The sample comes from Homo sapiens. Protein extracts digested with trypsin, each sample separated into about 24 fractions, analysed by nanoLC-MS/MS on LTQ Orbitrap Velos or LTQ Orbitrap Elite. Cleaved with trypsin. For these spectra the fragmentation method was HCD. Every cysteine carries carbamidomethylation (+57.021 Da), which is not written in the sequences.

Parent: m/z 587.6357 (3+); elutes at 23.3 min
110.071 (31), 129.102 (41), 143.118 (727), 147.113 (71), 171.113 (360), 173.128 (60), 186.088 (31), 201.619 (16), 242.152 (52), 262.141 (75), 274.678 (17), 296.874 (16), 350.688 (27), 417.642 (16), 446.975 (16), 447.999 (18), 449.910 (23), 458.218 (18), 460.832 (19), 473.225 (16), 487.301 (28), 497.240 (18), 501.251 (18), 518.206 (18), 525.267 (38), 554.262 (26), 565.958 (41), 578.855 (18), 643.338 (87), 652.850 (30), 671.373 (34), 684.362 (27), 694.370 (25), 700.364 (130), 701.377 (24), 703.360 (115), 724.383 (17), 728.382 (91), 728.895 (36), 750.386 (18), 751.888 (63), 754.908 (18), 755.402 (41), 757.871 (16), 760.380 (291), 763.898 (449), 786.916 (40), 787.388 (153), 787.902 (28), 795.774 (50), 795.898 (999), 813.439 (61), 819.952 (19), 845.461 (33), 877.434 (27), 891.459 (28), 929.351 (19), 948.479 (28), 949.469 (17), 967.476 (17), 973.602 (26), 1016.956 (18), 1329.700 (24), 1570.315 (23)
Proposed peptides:
1. AVANTM[+15.9949]RTSLGPNGLDK (confident)
Theoretical neutral mass: 1759.8887 Da
Explained intensity: 74%
Backbone bonds with an ion: 9 of 16
Protein's organism: Homo sapiens
Ions assigned: y1-18 at 129.102, a2 at 143.118, y1 at 147.113, b2 at 171.113, AN internal at 186.088, b3 at 242.152, y2 at 262.141, y7(2+) at 350.688, y6 at 643.338, y7 at 700.364, y13(2+) at 703.360, b15(2+) at 750.386, b7 at 760.380, y15-64(2+) at 763.898, y15-17(2+) at 787.388, y15(2+) at 795.898, y8 at 813.439